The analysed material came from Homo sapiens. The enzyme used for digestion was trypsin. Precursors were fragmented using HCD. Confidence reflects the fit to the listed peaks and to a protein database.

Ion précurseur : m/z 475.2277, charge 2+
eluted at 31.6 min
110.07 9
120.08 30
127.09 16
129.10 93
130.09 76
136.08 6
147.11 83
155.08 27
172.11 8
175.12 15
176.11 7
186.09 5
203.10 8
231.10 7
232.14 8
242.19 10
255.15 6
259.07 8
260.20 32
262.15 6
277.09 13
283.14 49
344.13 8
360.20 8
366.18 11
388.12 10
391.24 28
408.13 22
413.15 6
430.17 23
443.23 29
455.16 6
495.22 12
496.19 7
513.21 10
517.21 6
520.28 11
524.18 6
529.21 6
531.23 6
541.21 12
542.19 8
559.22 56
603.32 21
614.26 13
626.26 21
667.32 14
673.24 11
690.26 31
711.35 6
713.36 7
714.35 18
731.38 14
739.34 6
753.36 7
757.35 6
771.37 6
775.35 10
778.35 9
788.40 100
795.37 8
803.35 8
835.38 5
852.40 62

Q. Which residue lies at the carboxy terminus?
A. Lysine (K).

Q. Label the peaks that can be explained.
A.
147.11,y1 +K
260.20,y2 +L
391.24,y3 +M
520.28,y4 +E
667.32,y5 +M(ox)
795.37,y6 +Q
852.40,y7 +G
155.08,b2 +PG
283.14,b3 +Q
430.17,b4 +M(ox)
559.22,b5 +E
690.26,b6 +M
803.35,b7 +L
129.10,y1-H2O
130.09,y1-NH3
242.19,y2-H2O
603.32,y5-CH4SO
731.38,y6-CH4SO
778.35,y6-NH3
788.40,y7-CH4SO
366.18,b4-CH4SO
413.15,b4-NH3
495.22,b5-CH4SO
541.21,b5-H2O
542.19,b5-NH3
626.26,b6-CH4SO
673.24,b6-NH3
739.34,b7-CH4SO
127.09,a2
255.15,a3
531.23,a5
775.35,a7
443.23,precursor-CH4SO++
186.09,internal GQ
259.07,internal M(ox)E-H2O
277.09,internal M(ox)E
408.13,internal M(ox)EM

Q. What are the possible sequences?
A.
- PGQM(ox)EMLK: 99%

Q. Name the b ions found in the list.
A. b2, b3, b4, b5, b6 and b7.